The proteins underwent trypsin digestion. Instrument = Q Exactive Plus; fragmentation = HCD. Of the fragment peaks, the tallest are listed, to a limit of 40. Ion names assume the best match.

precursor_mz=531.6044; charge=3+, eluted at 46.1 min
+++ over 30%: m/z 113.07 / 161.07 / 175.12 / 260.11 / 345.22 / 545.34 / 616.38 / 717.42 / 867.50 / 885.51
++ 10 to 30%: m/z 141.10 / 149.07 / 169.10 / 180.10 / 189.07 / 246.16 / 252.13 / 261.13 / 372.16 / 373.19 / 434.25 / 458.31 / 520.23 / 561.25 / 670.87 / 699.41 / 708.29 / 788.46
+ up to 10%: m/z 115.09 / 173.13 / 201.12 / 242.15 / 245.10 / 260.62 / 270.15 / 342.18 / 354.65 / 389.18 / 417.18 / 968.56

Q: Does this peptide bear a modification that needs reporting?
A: Yes, report oxidation on M6.

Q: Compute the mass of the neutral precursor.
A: Subtract 1.00728 from the m/z and multiply the result by 3: 1591.791 Da.

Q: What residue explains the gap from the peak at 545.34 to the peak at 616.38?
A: A residue mass of 71.04, that of alanine (A), matches the observed gap of 71.04.

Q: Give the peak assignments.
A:
y1	175.12
y2	246.16
y3	345.22
y4	458.31
y5	545.34
y6	616.38
y7	717.42
y8	788.46
y9	885.51
b2	189.07
b5	561.25
b6	708.29
y7-H2O	699.41
y9-H2O	867.50
y9-H2O(2+)	434.25
y10-CH4SO	968.56
a2	161.07
int. PA-CO	141.10
int. PA	169.10
int. SL-CO	173.13
int. SL	201.12
int. QL	242.15
int. M[+15.9949]P	245.10
int. PAT-H2O	252.13
int. MQ	260.11
int. LM[+15.9949]	261.13
int. PAT	270.15
int. MQL	373.19
int. QLM[+15.9949]	389.18
int. M[+15.9949]PAT	417.18
int. MQLM[+15.9949]	520.23

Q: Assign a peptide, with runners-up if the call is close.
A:
* GMMQLM[+15.9949]PATASLVAR [98%]

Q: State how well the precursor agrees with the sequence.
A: m/z (calc) = 531.6034; error = +1.8 ppm.

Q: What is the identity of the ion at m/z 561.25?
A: m/z 561.25 = b5; the first 5 residues (GMMQL), charge 1+.

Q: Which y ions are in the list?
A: y1, y2, y3, y4, y5, y6, y7, y8 and y9.

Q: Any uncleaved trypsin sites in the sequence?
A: Missed sites: 0.